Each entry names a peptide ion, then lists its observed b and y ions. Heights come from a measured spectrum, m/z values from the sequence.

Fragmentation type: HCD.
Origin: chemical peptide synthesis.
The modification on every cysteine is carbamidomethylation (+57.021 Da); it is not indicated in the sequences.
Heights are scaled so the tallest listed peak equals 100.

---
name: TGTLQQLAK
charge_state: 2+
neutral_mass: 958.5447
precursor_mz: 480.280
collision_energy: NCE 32
mz_array: [147.113, 159.076, 218.150, 260.124, 294.179, 331.234, 350.721, 373.208, 401.245, 429.756, 459.293, 501.267, 587.351, 629.325, 700.435, 742.409, 801.483, 858.504]
intensity_array: [46.0, 73.0, 49.0, 41.0, 2.0, 27.0, 18.0, 3.0, 5.0, 1.0, 38.0, 3.0, 100.0, 2.0, 82.0, 1.0, 47.0, 38.0]
assignment: ["y1", "b2", "y2", "b3", "y5^2+", "y3", "y6^2+", "b4", "y7^2+", "y8^2+", "y4", "b5", "y5", "b6", "y6", "b7", "y7", "y8"]

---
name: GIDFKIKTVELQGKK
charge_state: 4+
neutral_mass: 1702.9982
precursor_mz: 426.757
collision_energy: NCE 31
mz_array: [147.113, 171.113, 230.648, 275.208, 286.140, 287.190, 332.229, 351.711, 401.245, 401.745, 424.606, 451.769, 452.269, 460.288, 473.629, 511.971, 515.816, 519.971, 561.303, 566.324, 572.358, 573.372, 622.866, 636.406, 702.414, 709.940, 801.483, 802.482, 902.531, 903.530, 1030.625, 1131.641]
intensity_array: [74.4, 23.1, 2.6, 12.8, 15.4, 17.9, 51.3, 5.1, 12.8, 5.1, 5.1, 12.8, 7.7, 46.1, 100.0, 33.3, 23.1, 5.1, 33.3, 20.5, 43.6, 59.0, 2.6, 41.0, 64.1, 28.2, 20.5, 7.7, 25.6, 10.3, 5.1, 5.1]
assignment: ["y1", "b2", "y4^2+", "y2", "b3", "y5^2+", "y3", "y6^2+", "y7^2+", "b7^2+", "y11^3+", "y8^2+", "b8^2+", "y4", "y12^3+", "y13^3+", "y9^2+", "b14^3+", "b5", "b10^2+", "y10^2+", "y5", "b11^2+", "y11^2+", "y6", "y12^2+", "y7", "b7", "y8", "b8", "y9", "b10"]

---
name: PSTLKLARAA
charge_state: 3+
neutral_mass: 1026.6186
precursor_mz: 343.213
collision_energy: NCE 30
mz_array: [161.092, 185.092, 251.161, 286.140, 315.208, 317.193, 320.705, 371.750, 388.230, 399.224, 422.274, 465.790, 501.314, 629.409, 742.493]
intensity_array: [7.0, 9.0, 3.0, 24.0, 10.0, 13.0, 2.0, 5.0, 90.0, 4.0, 5.0, 19.0, 100.0, 35.0, 12.0]
assignment: ["y2", "b2", "y5^2+", "b3", "y6^2+", "y3", "b6^2+", "y7^2+", "y4", "b4", "y8^2+", "y9^2+", "y5", "y6", "y7"]

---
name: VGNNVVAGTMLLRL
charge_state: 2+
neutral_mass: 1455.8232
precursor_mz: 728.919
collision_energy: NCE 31
mz_array: [132.102, 157.097, 271.140, 288.203, 385.183, 401.287, 484.251, 514.371, 583.320, 645.412, 663.372, 746.459, 803.481, 812.426, 874.518, 973.586, 1072.655, 1186.698]
intensity_array: [3.0, 32.0, 25.0, 6.0, 48.0, 6.0, 100.0, 20.0, 27.0, 5.0, 2.0, 6.0, 39.0, 1.0, 68.0, 100.0, 13.0, 5.0]
assignment: ["y1", "b2", "b3", "y2", "b4", "y3", "b5", "y4", "b6", "y5", "b13^2+", "y6", "y7", "b9", "y8", "y9", "y10", "y11"]

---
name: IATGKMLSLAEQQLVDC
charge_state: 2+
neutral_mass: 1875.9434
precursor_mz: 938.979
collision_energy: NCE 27
mz_array: [179.048, 185.128, 294.075, 393.144, 506.228, 558.310, 622.339, 634.286, 686.369, 742.911, 762.345, 802.449, 915.533, 962.425, 986.570, 1115.613, 1243.672, 1371.730, 1484.814]
intensity_array: [62.0, 20.0, 96.0, 41.0, 26.0, 11.0, 27.0, 13.0, 100.0, 60.0, 15.0, 34.0, 54.0, 11.0, 43.0, 37.0, 22.0, 15.0, 12.0]
assignment: ["y1", "b2", "y2", "y3", "y4", "b11^2+", "b12^2+", "y5", "b13^2+", "b14^2+", "y6", "b8", "b9", "y8", "b10", "b11", "b12", "b13", "b14"]

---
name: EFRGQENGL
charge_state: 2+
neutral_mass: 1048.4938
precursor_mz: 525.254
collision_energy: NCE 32
mz_array: [132.102, 189.123, 433.219, 490.241, 618.299, 747.342, 861.385, 918.406]
intensity_array: [78.0, 75.0, 21.0, 17.0, 89.0, 100.0, 83.0, 65.0]
assignment: ["y1", "y2", "b3", "b4", "b5", "b6", "b7", "b8"]

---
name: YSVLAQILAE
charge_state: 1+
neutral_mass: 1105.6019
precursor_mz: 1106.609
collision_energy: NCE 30
mz_array: [219.098, 251.103, 350.171, 463.255, 534.292, 662.351, 775.435]
intensity_array: [20.5, 21.8, 64.1, 62.8, 55.1, 98.7, 100.0]
assignment: ["y2", "b2", "b3", "b4", "b5", "b6", "b7"]

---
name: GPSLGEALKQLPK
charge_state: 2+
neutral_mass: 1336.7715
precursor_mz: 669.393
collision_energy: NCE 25
mz_array: [147.113, 155.081, 242.114, 244.166, 355.198, 357.250, 412.219, 485.308, 491.272, 492.298, 541.262, 547.814, 548.840, 592.356, 596.340, 612.299, 613.403, 640.882, 725.383, 726.487, 797.524, 853.478, 926.567, 981.536, 983.588, 1094.620, 1096.672, 1183.704]
intensity_array: [6.0, 9.0, 22.0, 100.0, 14.0, 14.0, 6.0, 12.0, 4.0, 10.0, 7.0, 7.0, 19.0, 16.0, 4.0, 8.0, 17.0, 13.0, 11.0, 16.0, 27.0, 8.0, 15.0, 16.0, 74.0, 86.0, 8.0, 15.0]
assignment: ["y1", "b2", "b3", "y2", "b4", "y3", "b5", "y4", "b10^2+", "y9^2+", "b6", "b11^2+", "y10^2+", "y11^2+", "b12^2+", "b7", "y5", "y12^2+", "b8", "y6", "y7", "b9", "y8", "b10", "y9", "b11", "y10", "y11"]